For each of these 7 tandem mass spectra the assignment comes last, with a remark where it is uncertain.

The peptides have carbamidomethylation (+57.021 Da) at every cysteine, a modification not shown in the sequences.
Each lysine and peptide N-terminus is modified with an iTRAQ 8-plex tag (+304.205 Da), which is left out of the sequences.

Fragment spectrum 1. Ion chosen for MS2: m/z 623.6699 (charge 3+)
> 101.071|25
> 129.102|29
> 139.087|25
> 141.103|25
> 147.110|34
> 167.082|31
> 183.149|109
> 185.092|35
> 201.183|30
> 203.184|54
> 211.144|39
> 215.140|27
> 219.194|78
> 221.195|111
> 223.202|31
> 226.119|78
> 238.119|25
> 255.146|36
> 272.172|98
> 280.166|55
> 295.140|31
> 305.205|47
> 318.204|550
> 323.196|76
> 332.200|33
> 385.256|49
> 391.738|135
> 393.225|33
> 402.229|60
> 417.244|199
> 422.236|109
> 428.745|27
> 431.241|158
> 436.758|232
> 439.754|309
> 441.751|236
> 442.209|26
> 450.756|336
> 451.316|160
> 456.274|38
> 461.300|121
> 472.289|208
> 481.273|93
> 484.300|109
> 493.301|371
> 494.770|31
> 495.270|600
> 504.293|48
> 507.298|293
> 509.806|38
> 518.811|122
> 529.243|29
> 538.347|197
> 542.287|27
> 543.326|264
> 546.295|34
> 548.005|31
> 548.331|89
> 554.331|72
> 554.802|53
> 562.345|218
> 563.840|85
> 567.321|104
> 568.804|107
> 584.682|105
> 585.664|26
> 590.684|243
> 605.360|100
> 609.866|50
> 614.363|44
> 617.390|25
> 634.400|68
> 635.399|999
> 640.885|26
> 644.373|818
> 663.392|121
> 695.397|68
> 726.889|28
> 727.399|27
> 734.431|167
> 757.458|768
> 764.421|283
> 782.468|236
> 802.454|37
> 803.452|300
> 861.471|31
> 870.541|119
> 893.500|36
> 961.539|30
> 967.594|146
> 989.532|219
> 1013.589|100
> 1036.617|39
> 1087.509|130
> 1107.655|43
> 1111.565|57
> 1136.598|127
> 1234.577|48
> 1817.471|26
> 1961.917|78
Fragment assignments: nothing assigned
Putative peptide: unidentified
Observed mass: 1867.988 Da

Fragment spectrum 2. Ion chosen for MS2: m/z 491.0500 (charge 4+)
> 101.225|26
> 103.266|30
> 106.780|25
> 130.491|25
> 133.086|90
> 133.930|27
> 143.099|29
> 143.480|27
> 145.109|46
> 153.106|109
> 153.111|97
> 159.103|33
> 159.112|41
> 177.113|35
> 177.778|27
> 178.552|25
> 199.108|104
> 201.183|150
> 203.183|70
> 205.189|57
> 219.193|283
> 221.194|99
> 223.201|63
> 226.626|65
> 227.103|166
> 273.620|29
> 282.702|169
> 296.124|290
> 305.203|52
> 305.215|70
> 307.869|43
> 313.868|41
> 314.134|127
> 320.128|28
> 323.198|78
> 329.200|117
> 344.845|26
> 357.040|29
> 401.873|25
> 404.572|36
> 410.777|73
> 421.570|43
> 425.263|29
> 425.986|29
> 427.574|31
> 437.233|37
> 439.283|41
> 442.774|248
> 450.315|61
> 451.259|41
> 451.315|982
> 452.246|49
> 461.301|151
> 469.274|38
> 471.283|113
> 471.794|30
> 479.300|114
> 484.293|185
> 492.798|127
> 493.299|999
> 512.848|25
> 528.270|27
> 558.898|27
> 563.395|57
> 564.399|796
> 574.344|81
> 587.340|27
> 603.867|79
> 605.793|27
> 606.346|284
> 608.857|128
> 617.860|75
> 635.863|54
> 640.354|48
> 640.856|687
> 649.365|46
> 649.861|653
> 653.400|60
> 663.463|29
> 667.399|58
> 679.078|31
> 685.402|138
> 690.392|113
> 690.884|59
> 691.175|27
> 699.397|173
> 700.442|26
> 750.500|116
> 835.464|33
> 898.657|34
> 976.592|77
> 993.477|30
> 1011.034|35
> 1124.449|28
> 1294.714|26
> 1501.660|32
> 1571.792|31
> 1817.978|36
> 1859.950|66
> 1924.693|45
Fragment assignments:
m/z 451.315: y1 +K
m/z 564.399: y2 +L
m/z 282.702: y2++
m/z 663.463: y3 +V
m/z 750.500: y4 +S
m/z 976.592: y6 +PE
m/z 452.246: b1 +M(ox)
m/z 442.774: b2++ +K
m/z 493.299: b3++ +T
m/z 606.346: b5++ +PE
m/z 649.861: b6++ +S
m/z 699.397: b7++ +V
m/z 484.293: b3-H2O++
m/z 640.856: b6-H2O++
m/z 690.392: b7-H2O++
m/z 690.884: b7-NH3++
m/z 199.108: internal TP
m/z 227.103: internal PE
m/z 296.124: internal PES-H2O
m/z 314.134: internal PES
m/z 305.215: whole tag
Putative peptide: M(ox)KTPESVLK (99%)
PTMs: oxidation on M1
Observed mass: 1960.171 Da
Order not shown by the fragments: P4-E5

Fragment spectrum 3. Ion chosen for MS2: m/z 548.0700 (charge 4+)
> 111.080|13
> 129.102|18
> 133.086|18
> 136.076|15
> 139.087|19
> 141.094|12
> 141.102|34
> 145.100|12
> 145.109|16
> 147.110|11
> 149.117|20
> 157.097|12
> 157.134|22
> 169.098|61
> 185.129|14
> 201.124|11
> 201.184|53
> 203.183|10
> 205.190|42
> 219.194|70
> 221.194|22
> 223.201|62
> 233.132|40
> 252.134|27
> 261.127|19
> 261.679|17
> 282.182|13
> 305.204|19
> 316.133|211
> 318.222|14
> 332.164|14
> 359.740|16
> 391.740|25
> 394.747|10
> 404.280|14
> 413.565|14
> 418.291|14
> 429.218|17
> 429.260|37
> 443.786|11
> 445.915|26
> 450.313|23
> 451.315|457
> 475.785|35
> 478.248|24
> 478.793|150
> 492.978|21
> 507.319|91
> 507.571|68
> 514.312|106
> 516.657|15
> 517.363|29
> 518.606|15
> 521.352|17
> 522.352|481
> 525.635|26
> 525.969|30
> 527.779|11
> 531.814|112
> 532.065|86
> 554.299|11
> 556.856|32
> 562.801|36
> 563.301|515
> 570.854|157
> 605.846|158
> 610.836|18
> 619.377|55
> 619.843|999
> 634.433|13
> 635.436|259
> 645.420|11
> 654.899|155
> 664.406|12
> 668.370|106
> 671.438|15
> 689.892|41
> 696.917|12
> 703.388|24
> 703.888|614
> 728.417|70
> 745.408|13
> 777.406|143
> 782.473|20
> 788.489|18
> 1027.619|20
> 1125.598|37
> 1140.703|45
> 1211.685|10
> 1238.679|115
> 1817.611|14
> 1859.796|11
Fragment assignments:
m/z 451.315: y1 +K
m/z 522.352: y2 +A
m/z 261.679: y2++
m/z 635.436: y3 +L
m/z 318.222: y3++
m/z 782.473: y4 +M(ox)
m/z 391.740: y4++
m/z 475.785: y6++ +PA
m/z 418.291: b1 +L
m/z 517.363: b2 +V
m/z 788.489: b4 +RD
m/z 394.747: b4++
m/z 478.248: b5++ +S(ph)
m/z 527.779: b6++ +V
m/z 1125.598: b7 +A
m/z 563.301: b7++
m/z 1238.679: b8 +L
m/z 619.843: b8++
m/z 668.370: b9++ +P
m/z 703.888: b10++ +A
m/z 777.406: b11++ +M(ox)
m/z 359.740: y4-CH4SO++
m/z 443.786: y6-CH4SO++
m/z 429.260: b5-H3PO4++
m/z 478.793: b6-H3PO4++
m/z 1027.619: b7-H3PO4
m/z 514.312: b7-H3PO4++
m/z 554.299: b7-H2O++
m/z 1140.703: b8-H3PO4
m/z 570.854: b8-H3PO4++
m/z 610.836: b8-H2O++
m/z 619.377: b9-H3PO4++
m/z 654.899: b10-H3PO4++
m/z 728.417: b11-H3PO4++
m/z 531.814: precursor-CH4SO++++
m/z 141.102: internal PA-CO
m/z 157.134: internal AL-CO
m/z 169.098: internal PA
m/z 185.129: internal AL
m/z 233.132: internal M(ox)L-CO
m/z 261.127: internal M(ox)L
m/z 282.182: internal ALP
m/z 316.133: internal PAM(ox)
m/z 332.164: internal AM(ox)L
m/z 429.218: internal LPAM(ox)
m/z 532.065: precursor-CH4SO++++ 13C
Putative peptide: LVRDS(ph)VALPAM(ox)LAK picked at isotope +1 (99%)
PTMs: phosphorylation on S5 and oxidation on M11
Observed mass: 2188.251 Da (M+1 peak)
Order not shown by the fragments: R3-D4

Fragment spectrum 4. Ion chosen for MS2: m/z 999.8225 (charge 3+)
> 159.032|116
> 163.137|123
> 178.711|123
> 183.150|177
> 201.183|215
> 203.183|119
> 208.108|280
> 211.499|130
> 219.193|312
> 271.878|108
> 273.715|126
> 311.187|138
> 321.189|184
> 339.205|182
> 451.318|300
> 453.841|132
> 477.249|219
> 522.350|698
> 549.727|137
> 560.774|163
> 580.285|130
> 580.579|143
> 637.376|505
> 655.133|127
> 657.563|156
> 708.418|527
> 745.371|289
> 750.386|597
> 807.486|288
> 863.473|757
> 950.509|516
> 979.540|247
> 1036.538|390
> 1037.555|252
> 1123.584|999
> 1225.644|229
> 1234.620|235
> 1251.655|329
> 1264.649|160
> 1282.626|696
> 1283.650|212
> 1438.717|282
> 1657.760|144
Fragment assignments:
m/z 451.318: y1 +K
m/z 522.350: y2 +A
m/z 637.376: y3 +D
m/z 708.418: y4 +A
m/z 807.486: y5 +V
m/z 979.540: y7 +GD
m/z 1036.538: y8 +G
m/z 1123.584: y9 +S
m/z 1251.655: y10 +Q
m/z 750.386: b4
m/z 863.473: b5 +I
m/z 950.509: b6 +S
m/z 1037.555: b7 +S
m/z 1225.644: b9 +TS
m/z 1282.626: b10 +G
m/z 1234.620: y10-NH3
m/z 1264.649: b10-H2O
m/z 1438.717: b12-H3PO4
m/z 339.205: internal PLQ
m/z 1283.650: b10 13C
Putative peptide: TETNISSTSGSS(ph)PLQSGGDVADAK (80%) / TETNISSTSGS(ph)SPLQSGGDVADAK (5%) / TETNISSTS(ph)GSSPLQSGGDVADAK (5%)
Localization is not certain.
Observed mass: 2996.446 Da

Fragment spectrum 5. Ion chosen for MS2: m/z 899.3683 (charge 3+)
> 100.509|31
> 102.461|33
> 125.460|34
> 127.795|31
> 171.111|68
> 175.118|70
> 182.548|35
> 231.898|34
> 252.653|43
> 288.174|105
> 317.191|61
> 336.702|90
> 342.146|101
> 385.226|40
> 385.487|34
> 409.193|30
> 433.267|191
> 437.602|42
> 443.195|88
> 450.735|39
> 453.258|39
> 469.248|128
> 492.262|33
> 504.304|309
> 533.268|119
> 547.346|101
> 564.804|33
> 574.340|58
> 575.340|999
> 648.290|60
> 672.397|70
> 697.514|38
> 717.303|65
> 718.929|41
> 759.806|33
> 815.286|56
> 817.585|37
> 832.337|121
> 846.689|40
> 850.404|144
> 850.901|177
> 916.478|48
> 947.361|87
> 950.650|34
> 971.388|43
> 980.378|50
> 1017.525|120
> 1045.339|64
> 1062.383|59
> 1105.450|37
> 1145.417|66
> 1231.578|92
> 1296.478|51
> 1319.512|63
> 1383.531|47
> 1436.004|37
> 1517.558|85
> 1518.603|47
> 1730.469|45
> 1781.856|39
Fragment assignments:
m/z 175.118: y1 +R
m/z 317.191: y3 +AA
m/z 533.268: y5 +SE
m/z 648.290: y6 +D
m/z 815.286: y7 +S(ph)
m/z 1045.339: y9 +DD
m/z 433.267: b1 +Q
m/z 504.304: b2 +A
m/z 575.340: b3 +A
m/z 672.397: b4 +P
m/z 916.478: b6 +PM(ox)
m/z 1017.525: b7 +T
m/z 832.337: y8-H3PO4
m/z 947.361: y9-H3PO4
m/z 1062.383: y10-H3PO4
m/z 547.346: a3
m/z 342.146: internal PPM(ox)
m/z 443.195: internal PPM(ox)T
Putative peptide: QAAPPM(ox)TPTSSM(ox)DDDS(ph)DSEAAR (90%) / QAAPPM(ox)TP(ox)TSSMDDDS(ph)DSEAAR (5%)
Localization is not certain.
PTMs: oxidation on M6, oxidation on M12 and phosphorylation on S16
Observed mass: 2695.083 Da
Order not shown by the fragments: P5-M6, P8-D13, S18-E19

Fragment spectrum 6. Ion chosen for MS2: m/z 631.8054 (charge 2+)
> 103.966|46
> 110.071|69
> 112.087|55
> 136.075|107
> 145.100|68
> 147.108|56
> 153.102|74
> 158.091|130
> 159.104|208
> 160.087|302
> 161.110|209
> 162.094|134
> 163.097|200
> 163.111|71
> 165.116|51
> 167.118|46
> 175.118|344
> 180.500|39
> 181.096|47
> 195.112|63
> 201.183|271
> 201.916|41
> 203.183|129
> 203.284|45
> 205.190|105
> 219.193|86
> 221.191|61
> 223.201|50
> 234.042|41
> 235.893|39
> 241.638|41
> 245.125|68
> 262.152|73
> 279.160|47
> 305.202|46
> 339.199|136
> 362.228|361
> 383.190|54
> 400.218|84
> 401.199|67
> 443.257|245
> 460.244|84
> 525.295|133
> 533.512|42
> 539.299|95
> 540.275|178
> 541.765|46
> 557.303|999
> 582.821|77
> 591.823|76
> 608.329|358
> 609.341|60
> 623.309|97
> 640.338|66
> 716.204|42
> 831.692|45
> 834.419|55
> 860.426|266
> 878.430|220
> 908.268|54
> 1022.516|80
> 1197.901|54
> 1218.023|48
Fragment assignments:
m/z 175.118: y1 +R
m/z 262.152: y2 +S
m/z 460.244: y4 +PT
m/z 557.303: y5 +P
m/z 279.160: y5++
m/z 362.228: b1 +G
m/z 525.295: b2 +Y
m/z 158.091: y1-NH3
m/z 245.125: y2-NH3
m/z 539.299: y5-H2O
m/z 540.275: y5-NH3
m/z 640.338: y6-H3PO4
m/z 608.329: b3-H3PO4
m/z 582.821: precursor-H3PO4++
m/z 623.309: precursor-NH3++
m/z 167.118: internal PP-CO
m/z 195.112: internal PP
m/z 383.190: internal PPTS
m/z 112.087: immonium R-NH3
m/z 136.075: immonium Y
m/z 609.341: b3-H3PO4 13C
Putative peptide: GYT(ph)PPTSR (99%)
PTMs: phosphorylation on T3
Observed mass: 1261.596 Da
Order not shown by the fragments: P5-T6

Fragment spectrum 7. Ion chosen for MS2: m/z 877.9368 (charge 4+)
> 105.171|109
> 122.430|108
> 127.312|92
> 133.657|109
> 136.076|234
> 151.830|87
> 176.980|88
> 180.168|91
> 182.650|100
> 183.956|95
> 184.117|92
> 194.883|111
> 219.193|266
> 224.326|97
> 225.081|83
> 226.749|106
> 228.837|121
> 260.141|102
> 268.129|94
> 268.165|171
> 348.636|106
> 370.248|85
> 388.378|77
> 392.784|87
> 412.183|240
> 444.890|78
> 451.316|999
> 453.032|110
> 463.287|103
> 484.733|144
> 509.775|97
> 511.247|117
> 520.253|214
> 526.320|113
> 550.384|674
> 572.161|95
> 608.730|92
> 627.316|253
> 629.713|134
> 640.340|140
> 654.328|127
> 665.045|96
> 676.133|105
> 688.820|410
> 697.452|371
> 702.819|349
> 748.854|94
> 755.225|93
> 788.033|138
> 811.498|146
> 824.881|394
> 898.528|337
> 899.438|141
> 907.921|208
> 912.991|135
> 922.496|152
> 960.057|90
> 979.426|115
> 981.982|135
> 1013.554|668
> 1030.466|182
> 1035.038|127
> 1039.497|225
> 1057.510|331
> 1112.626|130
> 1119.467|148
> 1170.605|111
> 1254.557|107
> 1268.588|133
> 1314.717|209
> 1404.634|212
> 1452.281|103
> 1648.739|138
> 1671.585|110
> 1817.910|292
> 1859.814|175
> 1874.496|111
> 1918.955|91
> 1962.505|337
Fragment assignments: nothing assigned
Putative peptide: unknown
Observed mass: 3507.718 Da

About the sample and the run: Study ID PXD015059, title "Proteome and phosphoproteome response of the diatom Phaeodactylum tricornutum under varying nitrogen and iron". Species of origin: Phaeodactylum tricornutum. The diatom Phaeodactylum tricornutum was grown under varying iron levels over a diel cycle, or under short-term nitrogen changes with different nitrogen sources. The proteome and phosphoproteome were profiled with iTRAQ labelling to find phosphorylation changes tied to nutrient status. Spectra from LTQ Orbitrap Velos.